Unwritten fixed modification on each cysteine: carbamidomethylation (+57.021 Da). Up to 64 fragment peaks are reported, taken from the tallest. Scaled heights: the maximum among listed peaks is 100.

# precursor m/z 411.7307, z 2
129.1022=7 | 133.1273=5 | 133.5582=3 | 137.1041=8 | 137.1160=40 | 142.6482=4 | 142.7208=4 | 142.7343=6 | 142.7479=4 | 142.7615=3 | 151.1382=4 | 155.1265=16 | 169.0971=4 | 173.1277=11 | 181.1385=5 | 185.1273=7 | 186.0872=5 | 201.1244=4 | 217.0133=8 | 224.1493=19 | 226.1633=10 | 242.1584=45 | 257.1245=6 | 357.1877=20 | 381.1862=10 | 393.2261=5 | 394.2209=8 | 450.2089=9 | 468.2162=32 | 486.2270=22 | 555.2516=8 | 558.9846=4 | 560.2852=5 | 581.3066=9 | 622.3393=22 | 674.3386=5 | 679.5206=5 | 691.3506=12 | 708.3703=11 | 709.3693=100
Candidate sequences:
- ISK(+8)EDSK(+8), 99%
Modified residues: a heavy SILAC label on K3 and a heavy SILAC label on K7
Matched intensity: 71%
Cleavages seen: 6 of 6
From protein: Protein FRG1 (FRG1, Q14331)
Position in protein: 223-229
Protein's organism: Homo sapiens
Fragment assignments:
- y(1) +K(+8), 155.1265
- y(2) +S, 242.1584
- y(3) +D, 357.1877
- y(4) +E, 486.2270
- y(5) +K(+8), 622.3393
- y(6) +S, 709.3693
- b(2) +IS, 201.1244
- b(5) +K(+8)ED, 581.3066
- y(1)-H2O, 137.1160
- y(2)-H2O, 224.1493
- y(4)-H2O, 468.2162
- y(6)-H2O, 691.3506
- a(2), 173.1277
- internal-K(+8)ED, 381.1862

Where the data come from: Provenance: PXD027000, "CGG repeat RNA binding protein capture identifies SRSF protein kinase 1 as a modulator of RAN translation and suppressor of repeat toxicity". Sample: Homo sapiens. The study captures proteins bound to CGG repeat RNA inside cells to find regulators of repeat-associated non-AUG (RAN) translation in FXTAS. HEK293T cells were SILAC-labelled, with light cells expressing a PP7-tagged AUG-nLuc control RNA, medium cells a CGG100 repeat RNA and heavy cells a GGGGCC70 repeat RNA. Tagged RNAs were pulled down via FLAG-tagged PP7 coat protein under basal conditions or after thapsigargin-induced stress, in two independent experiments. The enzyme used for digestion was trypsin. Fragment spectra were generated by HCD and measured on Orbitrap Fusion.